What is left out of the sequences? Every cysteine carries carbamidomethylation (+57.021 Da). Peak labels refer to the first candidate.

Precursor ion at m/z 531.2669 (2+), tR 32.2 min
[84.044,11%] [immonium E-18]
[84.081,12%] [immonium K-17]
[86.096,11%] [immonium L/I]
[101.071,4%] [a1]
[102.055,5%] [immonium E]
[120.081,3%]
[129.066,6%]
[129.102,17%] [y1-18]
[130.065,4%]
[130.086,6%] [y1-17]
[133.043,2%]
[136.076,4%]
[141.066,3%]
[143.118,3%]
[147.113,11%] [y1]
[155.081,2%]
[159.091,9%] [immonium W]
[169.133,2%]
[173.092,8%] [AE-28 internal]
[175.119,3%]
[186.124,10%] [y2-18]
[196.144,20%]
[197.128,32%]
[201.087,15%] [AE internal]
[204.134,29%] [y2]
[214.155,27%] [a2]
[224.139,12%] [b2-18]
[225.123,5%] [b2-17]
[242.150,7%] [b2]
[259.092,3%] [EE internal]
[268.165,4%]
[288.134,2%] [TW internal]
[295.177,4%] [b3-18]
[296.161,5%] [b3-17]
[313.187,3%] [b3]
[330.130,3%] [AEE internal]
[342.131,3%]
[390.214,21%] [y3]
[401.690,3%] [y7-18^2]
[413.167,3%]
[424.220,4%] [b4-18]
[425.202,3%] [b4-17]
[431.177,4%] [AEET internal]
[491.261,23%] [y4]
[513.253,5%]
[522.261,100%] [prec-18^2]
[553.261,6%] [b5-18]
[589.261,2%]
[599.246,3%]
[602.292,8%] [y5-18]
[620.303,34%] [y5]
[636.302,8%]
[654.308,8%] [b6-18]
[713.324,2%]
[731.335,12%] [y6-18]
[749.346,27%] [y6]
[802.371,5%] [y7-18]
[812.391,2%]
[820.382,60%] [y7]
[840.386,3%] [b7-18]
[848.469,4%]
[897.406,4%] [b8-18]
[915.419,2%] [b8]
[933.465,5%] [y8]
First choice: QLAEETWGK (secure)
Formula: C47H72N12O16 | Theoretical neutral mass: 1060.5189 Da | Precursor mass error: +0.3 ppm | Intensity explained: 82% | Source protein: Calreticulin (KIW84_064128, A0A9D4WAS3) | Location: 346-354 | Observed mass: 1060.519 Da | Residues the ladder does not order: none

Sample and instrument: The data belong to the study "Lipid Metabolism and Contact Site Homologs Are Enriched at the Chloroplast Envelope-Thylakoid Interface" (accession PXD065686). Organism: Lathyrus oleraceus. Sample conditions: material: chloroplast membrane fraction; extract: sucrose gradient membrane fraction, in-gel tryptic digest. Peptides were produced with trypsin as the protease. The instrument in this experiment was Orbitrap Eclipse.